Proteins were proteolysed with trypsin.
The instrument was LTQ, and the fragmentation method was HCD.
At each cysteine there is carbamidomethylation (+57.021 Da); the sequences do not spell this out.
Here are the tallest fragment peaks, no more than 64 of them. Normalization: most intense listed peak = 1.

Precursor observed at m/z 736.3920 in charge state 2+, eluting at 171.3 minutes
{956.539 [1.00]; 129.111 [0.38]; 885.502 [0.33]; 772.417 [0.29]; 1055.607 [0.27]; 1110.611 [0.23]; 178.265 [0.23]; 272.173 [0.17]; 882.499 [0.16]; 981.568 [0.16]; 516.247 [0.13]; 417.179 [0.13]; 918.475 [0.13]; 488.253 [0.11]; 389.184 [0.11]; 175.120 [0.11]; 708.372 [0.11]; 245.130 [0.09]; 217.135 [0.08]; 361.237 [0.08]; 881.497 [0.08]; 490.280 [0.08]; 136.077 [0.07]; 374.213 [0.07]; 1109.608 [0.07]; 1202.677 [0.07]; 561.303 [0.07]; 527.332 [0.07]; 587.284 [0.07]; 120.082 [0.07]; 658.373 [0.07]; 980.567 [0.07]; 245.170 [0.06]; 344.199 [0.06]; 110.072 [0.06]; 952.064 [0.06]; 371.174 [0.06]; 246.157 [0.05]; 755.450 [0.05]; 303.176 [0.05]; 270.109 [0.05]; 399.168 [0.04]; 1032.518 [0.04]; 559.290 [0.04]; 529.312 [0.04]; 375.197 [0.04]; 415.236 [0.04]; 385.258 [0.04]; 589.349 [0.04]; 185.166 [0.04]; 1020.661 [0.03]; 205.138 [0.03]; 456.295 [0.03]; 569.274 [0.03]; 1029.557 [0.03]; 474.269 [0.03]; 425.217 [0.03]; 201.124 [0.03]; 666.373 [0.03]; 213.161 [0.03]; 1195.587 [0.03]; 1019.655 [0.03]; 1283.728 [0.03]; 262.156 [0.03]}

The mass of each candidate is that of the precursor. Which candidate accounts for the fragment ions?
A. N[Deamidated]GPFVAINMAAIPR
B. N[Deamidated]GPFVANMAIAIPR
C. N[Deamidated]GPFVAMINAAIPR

Answer A: N[Deamidated]GPFVAINMAAIPR.

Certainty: 98%
Peak assignments: 120.082 -> Imm-F, 175.120 -> y1, 217.135 -> internal PF-CO, 245.130 -> internal PF, 270.109 -> b3, 272.173 -> y2, 344.199 -> internal PFV, 385.258 -> y3, 389.184 -> a4, 399.168 -> b4-H2O, 415.236 -> internal PFVA, 417.179 -> b4, 456.295 -> y4, 488.253 -> a5, 516.247 -> b5, 527.332 -> y5, 559.290 -> a6, 569.274 -> b6-H2O, 587.284 -> b6, 658.373 -> y6, 772.417 -> y7, 885.502 -> y8, 956.539 -> y9, 1055.607 -> y10, 1202.677 -> y11